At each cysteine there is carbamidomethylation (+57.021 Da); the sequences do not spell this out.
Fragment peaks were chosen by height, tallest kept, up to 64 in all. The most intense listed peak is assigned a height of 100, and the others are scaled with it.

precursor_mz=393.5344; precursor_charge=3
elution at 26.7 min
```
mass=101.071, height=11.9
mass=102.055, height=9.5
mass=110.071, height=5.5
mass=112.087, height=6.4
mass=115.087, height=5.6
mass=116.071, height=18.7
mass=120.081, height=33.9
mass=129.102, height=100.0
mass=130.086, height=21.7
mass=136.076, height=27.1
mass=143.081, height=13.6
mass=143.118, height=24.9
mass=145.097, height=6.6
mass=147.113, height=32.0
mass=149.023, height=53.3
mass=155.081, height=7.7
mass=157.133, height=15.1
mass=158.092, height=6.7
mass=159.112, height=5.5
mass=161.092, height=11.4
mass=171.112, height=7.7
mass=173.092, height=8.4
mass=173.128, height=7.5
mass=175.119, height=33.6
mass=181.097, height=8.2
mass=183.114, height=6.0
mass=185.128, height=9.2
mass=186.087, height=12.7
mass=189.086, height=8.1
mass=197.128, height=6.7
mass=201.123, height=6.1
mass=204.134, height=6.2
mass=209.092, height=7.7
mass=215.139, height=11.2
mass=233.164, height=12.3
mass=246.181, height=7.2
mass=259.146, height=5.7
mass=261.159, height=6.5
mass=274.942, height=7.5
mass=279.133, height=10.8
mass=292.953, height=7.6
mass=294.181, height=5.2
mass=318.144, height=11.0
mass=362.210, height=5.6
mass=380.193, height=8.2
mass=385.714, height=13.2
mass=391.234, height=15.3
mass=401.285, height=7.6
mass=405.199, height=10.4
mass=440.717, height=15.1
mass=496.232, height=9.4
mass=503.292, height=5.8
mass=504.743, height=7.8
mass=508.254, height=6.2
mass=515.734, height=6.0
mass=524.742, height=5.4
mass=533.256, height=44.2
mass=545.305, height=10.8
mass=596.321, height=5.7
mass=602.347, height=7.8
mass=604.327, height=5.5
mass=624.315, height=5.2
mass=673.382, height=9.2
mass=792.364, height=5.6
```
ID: LGQAYEEGRR [high]
Modifications: none
Error: -2.2 ppm
Bond coverage: 6 of 9
Protein match: Uncharacterized protein (D9Q98_008985, A0A9D4TGZ0)
Location: 707-716
Taxon: Chlorella vulgaris
Neutral mass: 1177.581 Da
Fragment annotation:
* 533.256 = y9²⁺
* 175.119 = y1
* 136.076 = Imm-Y
* 143.118 = a2
* 440.717 = y7²⁺
* 101.071 = Imm-Q
* 405.199 = y6²⁺
* 102.055 = Imm-E
* 496.232 = y8-NH3²⁺
* 504.743 = y8²⁺
* 171.112 = b2
* 158.092 = y1-NH3
* 112.087 = Imm-R-NH3
* 259.146 = y4²⁺
* 792.364 = y6-NH3
* 524.742 = y9-NH3²⁺

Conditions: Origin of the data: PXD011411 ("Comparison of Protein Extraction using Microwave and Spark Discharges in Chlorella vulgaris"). The material is from Chlorella vulgaris. The study compares protein extraction from the green alga Chlorella vulgaris by classical microwave treatment and by a self-developed spark discharge (plasma), and looks at protein modifications to judge which method is gentler. Proteins were recovered from the supernatant and the pellet, processed either directly after treatment or after 2 h incubation on ice. Sample conditions: material: whole cells; treatment: spark discharge; extract: pellet; time: directly processed. Peptides were produced with trypsin as the protease. Precursors were fragmented using HCD; instrument: Q Exactive.